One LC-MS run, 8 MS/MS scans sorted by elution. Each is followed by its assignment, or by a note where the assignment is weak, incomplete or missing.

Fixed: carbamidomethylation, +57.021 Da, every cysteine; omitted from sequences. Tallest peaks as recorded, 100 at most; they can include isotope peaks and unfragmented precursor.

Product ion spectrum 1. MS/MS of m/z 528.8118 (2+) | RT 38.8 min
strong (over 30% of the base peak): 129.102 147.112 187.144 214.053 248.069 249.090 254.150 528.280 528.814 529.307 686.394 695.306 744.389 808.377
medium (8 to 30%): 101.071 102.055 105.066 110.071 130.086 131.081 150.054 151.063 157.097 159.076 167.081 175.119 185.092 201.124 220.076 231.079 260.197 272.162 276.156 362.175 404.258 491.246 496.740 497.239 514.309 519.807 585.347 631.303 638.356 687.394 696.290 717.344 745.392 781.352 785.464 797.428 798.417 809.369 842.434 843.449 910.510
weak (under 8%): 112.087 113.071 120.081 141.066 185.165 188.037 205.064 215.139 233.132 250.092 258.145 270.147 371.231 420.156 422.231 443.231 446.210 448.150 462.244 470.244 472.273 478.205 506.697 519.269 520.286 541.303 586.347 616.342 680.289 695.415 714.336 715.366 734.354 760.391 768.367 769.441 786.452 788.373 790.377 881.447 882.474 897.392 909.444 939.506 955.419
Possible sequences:
  GTLVTAGGRPK - 0.98
Observed mass: 1055.609 Da
Stretches of unproven order: G1-T2, G7-P10
What each peak is:
y(1): 147.112
y(5): 514.309
y(6): 585.347
y(7): 686.394
y(8): 785.464
b(2): 159.076
b(3): 272.162
b(4): 371.231
b(5): 472.273
b(10): 910.510
y(1)-18: 129.102
y(1)-17: 130.086
b(2)-18: 141.066
b(3)-18: 254.150
a(2): 131.081
prec-18^2+: 519.807
prec^2+: 528.814
imm(R-17): 112.087
y(6) isotope: 586.347
y(7) isotope: 687.394

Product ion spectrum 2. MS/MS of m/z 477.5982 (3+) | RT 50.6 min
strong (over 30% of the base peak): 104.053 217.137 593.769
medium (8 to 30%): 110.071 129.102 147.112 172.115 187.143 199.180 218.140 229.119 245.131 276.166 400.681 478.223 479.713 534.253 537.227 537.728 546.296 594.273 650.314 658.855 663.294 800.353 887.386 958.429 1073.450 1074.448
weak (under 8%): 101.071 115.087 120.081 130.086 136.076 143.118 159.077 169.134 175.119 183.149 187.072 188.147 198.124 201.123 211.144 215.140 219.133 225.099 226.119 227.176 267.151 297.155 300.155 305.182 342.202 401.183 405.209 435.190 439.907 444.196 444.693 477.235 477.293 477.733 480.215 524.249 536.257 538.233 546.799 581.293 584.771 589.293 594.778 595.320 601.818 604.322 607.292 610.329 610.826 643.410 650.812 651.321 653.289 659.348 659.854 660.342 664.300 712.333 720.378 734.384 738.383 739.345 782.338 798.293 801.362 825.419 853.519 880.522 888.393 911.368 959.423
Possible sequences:
  LPQAAYRPEVSAK with an M+1 precursor - 0.70
Observed mass: 1429.773 Da (M+1 peak)
What each peak is:
y(1): 147.112
y(3): 305.182
y(5)^2+: 267.151
y(10)^2+: 546.296
y(11)^2+: 610.329
y(12)^2+: 658.855
b(2): 211.144
y(1)-18: 129.102
y(1)-17: 130.086
y(2)-17: 201.123
y(11)-17^2+: 601.818
a(2): 183.149
imm(Q): 101.071
imm(Y): 136.076
y(10)^2+ isotope: 546.799
y(11)^2+ isotope: 610.826

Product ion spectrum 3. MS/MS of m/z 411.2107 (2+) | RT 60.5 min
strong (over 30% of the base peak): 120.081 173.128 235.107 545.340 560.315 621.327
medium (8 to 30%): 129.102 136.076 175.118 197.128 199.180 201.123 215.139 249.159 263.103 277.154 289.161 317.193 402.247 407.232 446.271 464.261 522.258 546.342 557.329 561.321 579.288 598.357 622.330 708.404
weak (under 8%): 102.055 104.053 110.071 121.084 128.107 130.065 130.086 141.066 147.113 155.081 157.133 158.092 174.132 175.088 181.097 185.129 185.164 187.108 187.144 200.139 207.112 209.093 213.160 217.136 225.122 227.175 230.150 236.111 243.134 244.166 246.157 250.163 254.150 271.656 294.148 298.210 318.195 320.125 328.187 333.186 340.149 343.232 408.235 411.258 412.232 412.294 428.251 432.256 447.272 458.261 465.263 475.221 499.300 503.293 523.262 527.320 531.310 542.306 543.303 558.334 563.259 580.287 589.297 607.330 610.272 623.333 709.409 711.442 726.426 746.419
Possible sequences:
  LEDFAAR - 0.35
  ELDFAAR - 0.30
Another sequence also explains some of the peaks.
Observed mass: 820.407 Da
What each peak is under the best match:
y(1): 175.118
y(2): 246.157
y(3): 317.193
y(4): 464.261
y(5): 579.288
b(2): 243.134
y(1)-17: 158.092
b(2)-18: 225.122
b(3)-18: 340.149
a(2): 215.139
imm(E): 102.055
imm(F): 120.081
imm(F) isotope: 121.084
y(3) isotope: 318.195
y(4) isotope: 465.263
y(5) isotope: 580.287

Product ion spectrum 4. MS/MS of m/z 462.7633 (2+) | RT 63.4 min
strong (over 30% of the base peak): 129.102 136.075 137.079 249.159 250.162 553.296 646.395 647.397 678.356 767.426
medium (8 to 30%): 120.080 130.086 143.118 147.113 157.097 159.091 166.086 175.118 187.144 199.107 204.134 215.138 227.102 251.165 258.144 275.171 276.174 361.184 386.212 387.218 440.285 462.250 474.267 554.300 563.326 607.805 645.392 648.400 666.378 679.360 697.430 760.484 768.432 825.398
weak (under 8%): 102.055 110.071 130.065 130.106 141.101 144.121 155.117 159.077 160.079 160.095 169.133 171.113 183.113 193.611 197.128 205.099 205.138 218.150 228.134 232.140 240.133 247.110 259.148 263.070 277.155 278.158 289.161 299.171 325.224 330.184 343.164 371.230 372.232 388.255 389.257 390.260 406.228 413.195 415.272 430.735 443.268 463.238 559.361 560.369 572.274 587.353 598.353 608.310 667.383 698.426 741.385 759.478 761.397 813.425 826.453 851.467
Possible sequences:
  GVTIFSTAK with an M+1 precursor - 0.99
Observed mass: 923.512 Da (M+1 peak)
Stretches of unproven order: G1-V2, S6-T7
What each peak is:
y(1): 147.113
y(2): 218.150
y(4): 406.228
y(5): 553.296
y(5)^2+: 277.155
y(6): 666.378
y(7): 767.426
b(2): 157.097
b(3): 258.144
b(4): 371.230
y(1)-17: 130.086
b(3)-18: 240.133
a(2): 129.102
imm(F): 120.080
a(2) isotope: 130.106
b(3) isotope: 259.148
y(5) isotope: 554.300
y(6) isotope: 667.383
y(7) isotope: 768.432

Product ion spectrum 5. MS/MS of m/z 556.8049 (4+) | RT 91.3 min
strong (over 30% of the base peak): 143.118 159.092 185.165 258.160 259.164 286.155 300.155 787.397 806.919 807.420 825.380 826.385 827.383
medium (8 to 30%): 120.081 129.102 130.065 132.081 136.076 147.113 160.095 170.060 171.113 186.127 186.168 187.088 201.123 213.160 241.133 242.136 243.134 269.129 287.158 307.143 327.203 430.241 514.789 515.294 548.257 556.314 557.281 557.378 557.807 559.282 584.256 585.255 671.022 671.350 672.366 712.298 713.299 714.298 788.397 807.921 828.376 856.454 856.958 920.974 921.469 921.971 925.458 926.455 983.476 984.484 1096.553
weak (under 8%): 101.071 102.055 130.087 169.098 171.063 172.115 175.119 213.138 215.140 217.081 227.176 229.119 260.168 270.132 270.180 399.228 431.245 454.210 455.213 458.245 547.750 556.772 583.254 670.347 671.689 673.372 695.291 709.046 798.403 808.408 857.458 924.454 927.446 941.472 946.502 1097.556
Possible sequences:
  VLGIEVPTRDDLKDIEPSAR with an M+1 precursor - 0.99
Observed mass: 2223.190 Da (M+1 peak)
Stretches of unproven order: V1-L2, P7-D11, P17-A19
What each peak is:
y(1): 175.119
y(4): 430.241
y(5): 559.282
y(6): 672.366
y(7): 787.397
y(8)^2+: 458.245
y(9)^2+: 514.789
y(14)^2+: 806.919
y(15)^2+: 856.454
y(16)^2+: 920.974
y(18)^3+: 671.022
b(2): 213.160
b(3): 270.180
y(14)-17^2+: 798.403
a(2): 185.165
int. GIE: 300.155
int. DIEP: 455.213
imm(E): 102.055
a(2) isotope: 186.168
y(4) isotope: 431.245
y(9)^2+ isotope: 515.294
y(6) isotope: 673.372
y(7) isotope: 788.397
y(14)^2+ isotope: 807.420
y(14)^2+ 2nd isotope: 807.921
y(15)^2+ isotope: 856.958
y(15)^2+ 2nd isotope: 857.458
y(16)^2+ isotope: 921.469
y(16)^2+ 2nd isotope: 921.971

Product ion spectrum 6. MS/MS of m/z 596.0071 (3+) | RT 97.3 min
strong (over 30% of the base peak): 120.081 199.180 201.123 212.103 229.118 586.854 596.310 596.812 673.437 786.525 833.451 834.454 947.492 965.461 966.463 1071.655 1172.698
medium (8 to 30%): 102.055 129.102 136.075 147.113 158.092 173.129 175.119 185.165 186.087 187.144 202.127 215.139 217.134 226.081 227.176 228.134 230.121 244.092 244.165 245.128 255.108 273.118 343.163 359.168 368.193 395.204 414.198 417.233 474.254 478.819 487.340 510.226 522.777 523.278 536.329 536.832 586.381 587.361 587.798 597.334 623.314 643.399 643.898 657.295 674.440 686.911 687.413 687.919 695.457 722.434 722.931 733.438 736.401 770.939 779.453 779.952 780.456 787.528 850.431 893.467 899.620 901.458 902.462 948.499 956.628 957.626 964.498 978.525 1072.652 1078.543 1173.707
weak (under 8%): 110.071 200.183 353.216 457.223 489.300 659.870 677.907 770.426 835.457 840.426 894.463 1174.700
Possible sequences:
  VENASLTN(deam)GILSVALKR - 0.99
Observed mass: 1784.999 Da
Stretches of unproven order: V1-E2, S12-V13, A14-K16
What each peak is:
y(1): 175.119
y(4): 487.340
y(6): 673.437
y(7): 786.525
y(8): 899.620
y(9): 956.628
y(9)^2+: 478.819
y(10): 1071.655
y(10)^2+: 536.329
y(11): 1172.698
y(11)^2+: 586.854
y(12)^2+: 643.399
y(13)^2+: 686.911
y(14)^2+: 722.434
y(15)^2+: 779.453
b(2): 229.118
b(3): 343.163
b(4): 414.198
y(1)-17: 158.092
y(13)-18^2+: 677.907
y(15)-17^2+: 770.939
a(2): 201.123
int. NAS-18: 255.108
int. NAS: 273.118
imm(E): 102.055
a(2) isotope: 202.127
b(2) isotope: 230.121
y(10)^2+ isotope: 536.832
y(11)^2+ isotope: 587.361
y(12)^2+ isotope: 643.898
y(6) isotope: 674.440
y(13)^2+ isotope: 687.413
y(13)^2+ 2nd isotope: 687.919
y(14)^2+ isotope: 722.931
y(15)^2+ isotope: 779.952
y(15)^2+ 2nd isotope: 780.456
y(7) isotope: 787.528
y(9) isotope: 957.626
y(10) isotope: 1072.652
y(11) isotope: 1173.707

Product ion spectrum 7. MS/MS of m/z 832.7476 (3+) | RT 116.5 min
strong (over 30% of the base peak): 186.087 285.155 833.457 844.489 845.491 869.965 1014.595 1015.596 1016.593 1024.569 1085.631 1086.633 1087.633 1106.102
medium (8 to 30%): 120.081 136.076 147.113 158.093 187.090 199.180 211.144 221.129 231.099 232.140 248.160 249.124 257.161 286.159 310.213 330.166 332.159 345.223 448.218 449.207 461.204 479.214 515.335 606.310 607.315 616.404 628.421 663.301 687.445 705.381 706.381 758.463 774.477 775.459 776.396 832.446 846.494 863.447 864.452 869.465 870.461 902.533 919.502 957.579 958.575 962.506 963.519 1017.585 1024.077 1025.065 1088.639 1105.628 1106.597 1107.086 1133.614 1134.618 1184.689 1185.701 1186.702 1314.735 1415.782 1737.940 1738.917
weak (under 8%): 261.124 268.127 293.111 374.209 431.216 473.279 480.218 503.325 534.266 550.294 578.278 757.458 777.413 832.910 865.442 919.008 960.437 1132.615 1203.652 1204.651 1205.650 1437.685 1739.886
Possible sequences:
  YGLDDVIDQSSTNANQSALAAITK with an M+1 precursor - 0.80
Observed mass: 2495.221 Da (M+1 peak)
What each peak is:
y(1): 147.113
y(2): 248.160
y(5): 503.325
y(6): 616.404
y(7): 687.445
y(8): 774.477
y(9): 902.533
b(4): 449.207
b(6): 663.301
b(7): 776.396
y(8)-17: 757.458
imm(Y): 136.076
y(8)-17 isotope: 758.463

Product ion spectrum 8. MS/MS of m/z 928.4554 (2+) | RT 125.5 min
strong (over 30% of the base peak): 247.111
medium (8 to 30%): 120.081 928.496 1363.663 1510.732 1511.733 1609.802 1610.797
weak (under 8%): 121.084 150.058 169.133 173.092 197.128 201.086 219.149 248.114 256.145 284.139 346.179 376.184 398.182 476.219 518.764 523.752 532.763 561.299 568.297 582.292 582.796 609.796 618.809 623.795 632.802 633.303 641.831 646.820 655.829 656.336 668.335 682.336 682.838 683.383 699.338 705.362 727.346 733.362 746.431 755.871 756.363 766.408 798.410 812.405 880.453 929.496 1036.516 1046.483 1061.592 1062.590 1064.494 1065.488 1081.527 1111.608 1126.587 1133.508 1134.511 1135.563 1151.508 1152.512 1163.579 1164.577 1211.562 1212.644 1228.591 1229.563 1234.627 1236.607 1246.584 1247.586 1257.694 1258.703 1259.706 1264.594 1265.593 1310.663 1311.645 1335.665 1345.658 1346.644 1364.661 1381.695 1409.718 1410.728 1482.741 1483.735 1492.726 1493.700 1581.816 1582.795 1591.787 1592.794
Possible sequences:
  EAPWNTLDHSLVFVPM - 0.90
Observed mass: 1854.896 Da
Stretches of unproven order: E1-A2, P3-S10
What each peak is:
y(1): 150.058
y(2): 247.111
y(3): 346.179
b(2): 201.086
b(10): 1151.508
b(11): 1264.594
b(11)^2+: 632.802
b(12): 1363.663
b(12)^2+: 682.336
b(13): 1510.732
b(13)^2+: 755.871
b(14): 1609.802
b(10)-18: 1133.508
b(11)-18: 1246.584
b(11)-18^2+: 623.795
b(12)-18: 1345.658
b(12)-17: 1346.644
b(13)-18: 1492.726
b(13)-17: 1493.700
b(14)-18: 1591.787
a(2): 173.092
a(11): 1236.607
a(12): 1335.665
a(13): 1482.741
int. VP-28: 169.133
int. VP: 197.128
int. PW-28: 256.145
int. PW: 284.139
int. PWN: 398.182
imm(F): 120.081
imm(F) isotope: 121.084
y(2) isotope: 248.114
b(11)^2+ isotope: 633.303
b(12)^2+ isotope: 682.838
b(10)-18 isotope: 1134.511
b(10) isotope: 1152.512
b(11)-18 isotope: 1247.586
b(11) isotope: 1265.593
b(12) isotope: 1364.661
a(13) isotope: 1483.735
b(13) isotope: 1511.733
b(14)-18 isotope: 1592.794
b(14) isotope: 1610.797

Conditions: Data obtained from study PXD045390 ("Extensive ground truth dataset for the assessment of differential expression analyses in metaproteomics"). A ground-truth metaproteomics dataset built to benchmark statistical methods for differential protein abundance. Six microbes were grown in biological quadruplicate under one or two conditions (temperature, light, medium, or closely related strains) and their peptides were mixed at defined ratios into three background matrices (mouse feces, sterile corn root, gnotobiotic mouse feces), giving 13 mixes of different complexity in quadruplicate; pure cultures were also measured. Peptides were generated by digestion with trypsin. Spectra from Orbitrap Exploris 480, fragmentation method HCD.